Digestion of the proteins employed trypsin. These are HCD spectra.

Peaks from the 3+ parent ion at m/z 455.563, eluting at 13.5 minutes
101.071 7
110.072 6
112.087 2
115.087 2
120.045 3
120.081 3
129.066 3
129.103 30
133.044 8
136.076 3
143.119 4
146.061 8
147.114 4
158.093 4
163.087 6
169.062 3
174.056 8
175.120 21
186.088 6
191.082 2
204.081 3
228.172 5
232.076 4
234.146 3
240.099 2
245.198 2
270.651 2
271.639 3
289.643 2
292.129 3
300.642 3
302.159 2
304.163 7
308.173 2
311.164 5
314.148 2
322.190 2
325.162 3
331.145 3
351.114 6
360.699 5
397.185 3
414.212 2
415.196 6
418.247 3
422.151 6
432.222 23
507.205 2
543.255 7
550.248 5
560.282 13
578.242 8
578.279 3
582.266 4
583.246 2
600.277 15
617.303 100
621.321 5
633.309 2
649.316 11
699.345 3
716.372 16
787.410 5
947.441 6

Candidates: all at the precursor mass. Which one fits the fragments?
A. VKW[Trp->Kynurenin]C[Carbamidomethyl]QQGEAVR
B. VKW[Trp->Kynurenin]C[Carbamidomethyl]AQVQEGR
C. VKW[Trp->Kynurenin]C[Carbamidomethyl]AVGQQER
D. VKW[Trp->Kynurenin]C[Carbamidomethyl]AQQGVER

Pick C, VKW[Trp->Kynurenin]C[Carbamidomethyl]AVGQQER. b and y ions with a match: 8 for A, 11 for B, 15 for C and 12 for D.

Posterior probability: 90%
Peaks accounted for:
617.303 → y5
432.222 → y3
175.120 → y1
716.372 → y6
600.277 → y5-NH3
560.282 → y4
649.316 → b5
133.044 → immonium C(cam)
101.071 → immonium Q
304.163 → y2
543.255 → y4-NH3
186.088 → internal-GQ
947.441 → y8
415.196 → y3-NH3
351.114 → internal-W[Trp->Kynurenin]C[Carbamidomethyl]
422.151 → internal-W[Trp->Kynurenin]C[Carbamidomethyl]A
550.248 → internal-KW[Trp->Kynurenin]C[Carbamidomethyl]A
621.321 → a5
787.410 → y7
228.172 → b2
158.093 → y1-NH3
232.076 → internal-C[Carbamidomethyl]A
300.642 → y5-NH3^2
418.247 → b3
331.145 → internal-C[Carbamidomethyl]AV
271.639 → y4-H2O^2
578.279 → b4
699.345 → y6-NH3
325.162 → b5^2
204.081 → internal-C[Carbamidomethyl]A-CO
633.309 → y10^2
289.643 → b4^2
314.148 → internal-GQQ
112.087 → immonium R-NH3
414.212 → y3-H2O